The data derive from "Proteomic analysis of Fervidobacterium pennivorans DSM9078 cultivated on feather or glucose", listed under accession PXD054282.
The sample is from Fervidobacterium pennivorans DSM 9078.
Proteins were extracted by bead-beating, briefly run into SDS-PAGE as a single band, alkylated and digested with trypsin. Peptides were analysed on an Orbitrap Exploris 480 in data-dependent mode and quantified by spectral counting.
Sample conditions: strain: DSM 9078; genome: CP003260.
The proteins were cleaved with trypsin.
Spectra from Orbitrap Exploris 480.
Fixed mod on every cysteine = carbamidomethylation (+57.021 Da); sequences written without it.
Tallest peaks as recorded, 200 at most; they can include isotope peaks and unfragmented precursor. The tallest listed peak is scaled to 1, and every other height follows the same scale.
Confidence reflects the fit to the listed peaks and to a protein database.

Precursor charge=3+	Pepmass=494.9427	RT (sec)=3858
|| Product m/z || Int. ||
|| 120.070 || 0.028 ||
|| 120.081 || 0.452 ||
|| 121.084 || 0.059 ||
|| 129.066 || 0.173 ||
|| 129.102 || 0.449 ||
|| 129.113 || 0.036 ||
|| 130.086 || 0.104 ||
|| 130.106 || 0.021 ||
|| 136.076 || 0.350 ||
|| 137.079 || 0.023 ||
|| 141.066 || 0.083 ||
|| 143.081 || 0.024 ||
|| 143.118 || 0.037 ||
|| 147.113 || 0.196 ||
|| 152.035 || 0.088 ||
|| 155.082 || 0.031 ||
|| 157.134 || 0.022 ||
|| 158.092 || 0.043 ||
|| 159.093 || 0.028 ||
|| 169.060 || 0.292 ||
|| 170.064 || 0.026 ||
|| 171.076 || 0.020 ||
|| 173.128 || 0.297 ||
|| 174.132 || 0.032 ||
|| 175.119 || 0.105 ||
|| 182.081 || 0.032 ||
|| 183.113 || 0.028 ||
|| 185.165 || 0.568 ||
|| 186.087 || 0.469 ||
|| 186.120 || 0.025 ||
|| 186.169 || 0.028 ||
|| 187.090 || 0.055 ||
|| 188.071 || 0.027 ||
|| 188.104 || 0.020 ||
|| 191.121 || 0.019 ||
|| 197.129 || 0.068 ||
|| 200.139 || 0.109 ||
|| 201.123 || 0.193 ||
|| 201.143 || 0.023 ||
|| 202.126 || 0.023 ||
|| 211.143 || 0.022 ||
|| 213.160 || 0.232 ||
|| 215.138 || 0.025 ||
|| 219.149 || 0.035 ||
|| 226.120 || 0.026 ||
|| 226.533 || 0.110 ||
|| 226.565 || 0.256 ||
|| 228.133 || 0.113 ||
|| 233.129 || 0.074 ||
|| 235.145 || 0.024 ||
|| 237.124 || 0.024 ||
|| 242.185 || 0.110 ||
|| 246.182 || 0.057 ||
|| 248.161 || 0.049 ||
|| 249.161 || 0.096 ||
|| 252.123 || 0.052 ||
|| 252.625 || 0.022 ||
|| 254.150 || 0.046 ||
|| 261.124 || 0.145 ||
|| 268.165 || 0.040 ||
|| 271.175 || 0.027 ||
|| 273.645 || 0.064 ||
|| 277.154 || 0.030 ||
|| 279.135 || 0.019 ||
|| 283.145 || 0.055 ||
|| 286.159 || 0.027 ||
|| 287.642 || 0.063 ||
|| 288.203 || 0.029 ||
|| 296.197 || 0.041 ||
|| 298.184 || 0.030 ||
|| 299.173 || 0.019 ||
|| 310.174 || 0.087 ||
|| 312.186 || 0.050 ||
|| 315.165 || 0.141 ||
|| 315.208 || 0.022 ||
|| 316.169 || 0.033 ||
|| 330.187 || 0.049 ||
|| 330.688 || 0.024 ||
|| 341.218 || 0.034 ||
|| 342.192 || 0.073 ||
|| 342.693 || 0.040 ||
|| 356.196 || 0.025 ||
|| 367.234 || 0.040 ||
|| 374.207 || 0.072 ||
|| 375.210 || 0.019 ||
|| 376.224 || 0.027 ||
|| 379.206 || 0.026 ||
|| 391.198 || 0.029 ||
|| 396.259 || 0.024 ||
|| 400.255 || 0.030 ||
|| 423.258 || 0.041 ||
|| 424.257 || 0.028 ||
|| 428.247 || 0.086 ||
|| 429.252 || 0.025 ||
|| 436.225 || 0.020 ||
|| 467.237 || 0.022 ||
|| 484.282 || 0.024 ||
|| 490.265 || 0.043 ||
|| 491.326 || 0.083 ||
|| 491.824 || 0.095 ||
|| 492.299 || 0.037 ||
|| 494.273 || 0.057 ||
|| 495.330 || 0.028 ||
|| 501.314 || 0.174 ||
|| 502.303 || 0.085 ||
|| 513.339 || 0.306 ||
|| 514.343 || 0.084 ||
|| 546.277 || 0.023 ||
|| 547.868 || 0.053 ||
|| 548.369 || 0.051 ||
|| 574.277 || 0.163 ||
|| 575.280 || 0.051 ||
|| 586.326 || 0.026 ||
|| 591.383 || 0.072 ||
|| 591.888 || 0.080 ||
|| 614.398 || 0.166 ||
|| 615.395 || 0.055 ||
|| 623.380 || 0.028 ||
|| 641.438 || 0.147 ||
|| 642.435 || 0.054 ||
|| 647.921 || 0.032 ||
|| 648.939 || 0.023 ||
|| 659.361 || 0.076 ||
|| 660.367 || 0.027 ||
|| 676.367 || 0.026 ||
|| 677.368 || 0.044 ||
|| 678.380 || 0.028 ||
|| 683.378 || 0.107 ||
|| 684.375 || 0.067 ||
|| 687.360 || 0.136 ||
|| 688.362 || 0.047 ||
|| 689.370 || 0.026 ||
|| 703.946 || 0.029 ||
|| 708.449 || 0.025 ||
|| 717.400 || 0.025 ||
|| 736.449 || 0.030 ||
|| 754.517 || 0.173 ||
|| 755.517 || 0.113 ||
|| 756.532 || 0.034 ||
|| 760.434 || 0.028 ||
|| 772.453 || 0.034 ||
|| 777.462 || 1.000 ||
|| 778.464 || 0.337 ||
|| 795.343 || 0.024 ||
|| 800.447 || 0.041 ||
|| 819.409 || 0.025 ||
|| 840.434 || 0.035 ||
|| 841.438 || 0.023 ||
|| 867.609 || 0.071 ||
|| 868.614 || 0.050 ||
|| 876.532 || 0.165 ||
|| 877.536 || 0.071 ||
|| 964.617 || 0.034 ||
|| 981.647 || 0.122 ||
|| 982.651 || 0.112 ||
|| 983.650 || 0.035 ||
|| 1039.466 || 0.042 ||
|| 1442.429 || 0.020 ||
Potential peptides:
* ARQM[+15.9949]ALLPYLKY: 0.90
PTMs: oxidation on M4 | Molecular formula: C69H111N17O17S | Error: -0.1 ppm | Explained intensity: 13% | Backbone bonds with an ion: 8 of 11 | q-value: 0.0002 | Protein: Small ribosomal subunit protein bS18 (rpsR, H9UA38) | Protein's organism: Fervidobacterium pennivorans | Order not shown by the fragments: A1-M4
Assignments: y1 = 182.081, y2 = 310.174, y3 = 423.258, y4 = 586.326, y5 = 683.378, y5++ = 342.192, b4++ = 252.123, b5 = 574.277, b5++ = 287.642, b6 = 687.360, b7 = 800.447, b7-CH4SO = 736.449, a6 = 659.361, a7 = 772.453, imm. R = 129.113, imm. Y = 136.076, imm. Y isotope = 137.079, b4++ isotope = 252.625, y5++ isotope = 342.693, b5 isotope = 575.280, a6 isotope = 660.367, y5 isotope = 684.375, b6 isotope = 688.362, b6 2nd isotope = 689.370
Likely interfering peptide: GQISINIIKPGIVK (3+), giving y1 = 147.113, b2 = 186.087, y2 = 246.182, b3 = 299.173, y5 = 513.339, y6 = 641.438, y7 = 754.517, y9 = 981.647